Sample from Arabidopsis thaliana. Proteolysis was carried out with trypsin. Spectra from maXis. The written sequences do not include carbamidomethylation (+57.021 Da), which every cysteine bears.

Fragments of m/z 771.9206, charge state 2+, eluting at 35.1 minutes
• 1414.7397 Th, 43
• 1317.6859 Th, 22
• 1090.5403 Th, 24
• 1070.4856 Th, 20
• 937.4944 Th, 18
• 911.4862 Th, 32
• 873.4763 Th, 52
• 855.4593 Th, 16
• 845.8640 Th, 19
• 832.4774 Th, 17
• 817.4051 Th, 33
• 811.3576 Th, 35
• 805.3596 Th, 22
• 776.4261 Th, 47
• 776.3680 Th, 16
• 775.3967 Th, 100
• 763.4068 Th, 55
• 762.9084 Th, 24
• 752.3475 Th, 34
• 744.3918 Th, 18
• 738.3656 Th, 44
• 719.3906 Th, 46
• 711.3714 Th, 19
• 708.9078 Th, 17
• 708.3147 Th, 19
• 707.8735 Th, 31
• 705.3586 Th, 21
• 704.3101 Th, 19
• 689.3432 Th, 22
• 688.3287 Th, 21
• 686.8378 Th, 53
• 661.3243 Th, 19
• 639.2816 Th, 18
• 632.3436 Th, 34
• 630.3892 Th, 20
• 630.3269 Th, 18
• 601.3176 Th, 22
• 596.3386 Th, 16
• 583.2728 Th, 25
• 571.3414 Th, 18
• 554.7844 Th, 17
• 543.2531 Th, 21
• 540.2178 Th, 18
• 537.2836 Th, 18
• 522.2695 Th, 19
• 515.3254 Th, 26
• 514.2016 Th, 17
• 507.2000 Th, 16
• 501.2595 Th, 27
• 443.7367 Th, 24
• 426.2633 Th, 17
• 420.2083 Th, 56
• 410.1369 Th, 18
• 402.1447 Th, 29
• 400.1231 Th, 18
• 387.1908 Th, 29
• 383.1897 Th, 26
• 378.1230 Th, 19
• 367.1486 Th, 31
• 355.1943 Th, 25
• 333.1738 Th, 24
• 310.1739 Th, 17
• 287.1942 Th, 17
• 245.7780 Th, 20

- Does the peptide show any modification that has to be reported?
  No modifications to list.

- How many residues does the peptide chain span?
  Peptide length = 14 residues.

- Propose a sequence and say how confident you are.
  KPEDLQLSIVSGEK
Probability: 99%

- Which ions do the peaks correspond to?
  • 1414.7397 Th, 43 y13
• 1317.6859 Th, 22 y12
• 1090.5403 Th, 24 ?
• 1070.4856 Th, 20 ?
• 937.4944 Th, 18 ?
• 911.4862 Th, 32 b8
• 873.4763 Th, 52 ?
• 855.4593 Th, 16 ?
• 845.8640 Th, 19 ?
• 832.4774 Th, 17 y8
• 817.4051 Th, 33 ?
• 811.3576 Th, 35 ?
• 805.3596 Th, 22 ?
• 776.4261 Th, 47 ?
• 776.3680 Th, 16 ?
• 775.3967 Th, 100 ?
• 763.4068 Th, 55 parent-NH3 2+
• 762.9084 Th, 24 parent-H2O 2+
• 752.3475 Th, 34 ?
• 744.3918 Th, 18 ?
• 738.3656 Th, 44 ?
• 719.3906 Th, 46 y7
• 711.3714 Th, 19 b6
• 708.9078 Th, 17 ?
• 708.3147 Th, 19 ?
• 707.8735 Th, 31 y13 2+
• 705.3586 Th, 21 ?
• 704.3101 Th, 19 ?
• 689.3432 Th, 22 ?
• 688.3287 Th, 21 ?
• 686.8378 Th, 53 ?
• 661.3243 Th, 19 ?
• 639.2816 Th, 18 ?
• 632.3436 Th, 34 ?
• 630.3892 Th, 20 ?
• 630.3269 Th, 18 ?
• 601.3176 Th, 22 ?
• 596.3386 Th, 16 ?
• 583.2728 Th, 25 internal PEDLQ
• 571.3414 Th, 18 ?
• 554.7844 Th, 17 ?
• 543.2531 Th, 21 ?
• 540.2178 Th, 18 ?
• 537.2836 Th, 18 ?
• 522.2695 Th, 19 ?
• 515.3254 Th, 26 ?
• 514.2016 Th, 17 ?
• 507.2000 Th, 16 ?
• 501.2595 Th, 27 y5-H2O
• 443.7367 Th, 24 ?
• 426.2633 Th, 17 ?
• 420.2083 Th, 56 y4
• 410.1369 Th, 18 ?
• 402.1447 Th, 29 ?
• 400.1231 Th, 18 ?
• 387.1908 Th, 29 ?
• 383.1897 Th, 26 ?
• 378.1230 Th, 19 ?
• 367.1486 Th, 31 ?
• 355.1943 Th, 25 b3
• 333.1738 Th, 24 y3
• 310.1739 Th, 17 ?
• 287.1942 Th, 17 ?
• 245.7780 Th, 20 ?

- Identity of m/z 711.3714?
  The ion at m/z 711.3714 is b6, corresponding to the first 6 residues (KPEDLQ), charge 1+.

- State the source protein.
  Eukaryotic translation initiation factor 3 subunit A (TIF3A1, Q9LD55), residues 124 to 137 (not unique: other genes encoding it, 3).

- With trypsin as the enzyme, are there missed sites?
  The peptide contains none.